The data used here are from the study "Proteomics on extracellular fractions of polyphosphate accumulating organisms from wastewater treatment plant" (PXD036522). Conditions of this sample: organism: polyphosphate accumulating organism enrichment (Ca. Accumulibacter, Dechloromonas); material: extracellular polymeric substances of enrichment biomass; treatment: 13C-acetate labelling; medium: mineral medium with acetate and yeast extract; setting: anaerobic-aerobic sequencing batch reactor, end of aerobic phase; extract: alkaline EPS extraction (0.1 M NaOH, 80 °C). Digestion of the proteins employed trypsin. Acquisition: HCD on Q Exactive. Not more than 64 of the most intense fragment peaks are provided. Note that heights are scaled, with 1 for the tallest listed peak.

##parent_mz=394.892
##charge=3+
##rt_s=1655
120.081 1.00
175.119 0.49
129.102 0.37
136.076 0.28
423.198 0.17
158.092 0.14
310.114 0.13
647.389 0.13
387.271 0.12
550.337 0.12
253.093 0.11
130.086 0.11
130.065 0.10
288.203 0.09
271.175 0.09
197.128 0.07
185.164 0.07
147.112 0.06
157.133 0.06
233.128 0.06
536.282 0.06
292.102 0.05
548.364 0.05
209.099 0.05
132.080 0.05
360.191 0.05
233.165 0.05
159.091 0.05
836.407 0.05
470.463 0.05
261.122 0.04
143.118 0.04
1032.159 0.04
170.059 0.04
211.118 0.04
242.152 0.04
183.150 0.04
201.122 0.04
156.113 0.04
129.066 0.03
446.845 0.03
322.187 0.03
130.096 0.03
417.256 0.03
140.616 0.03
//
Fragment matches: 136.08 -> imm Y | 158.09 -> y1-NH3 | 175.12 -> y1 | 233.13 -> internal-PY-CO | 253.09 -> b2 | 261.12 -> internal-PY | 271.18 -> y2-NH3 | 288.20 -> y2 | 292.10 -> b3-H2O | 310.11 -> b3 | 360.19 -> internal-PYV | 387.27 -> y3 | 423.20 -> b4 | 536.28 -> b5 | 550.34 -> y4 | 647.39 -> y5
Putative IDs:
* HDGILPYVLR	0.99
Mods: none
Formula: C55H87N15O14
Share of listed intensity explained: 44%
Bonds covered: 8 of 9
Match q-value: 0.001
Neutral mass: 1181.654 Da
Order taken from the database: H1-D2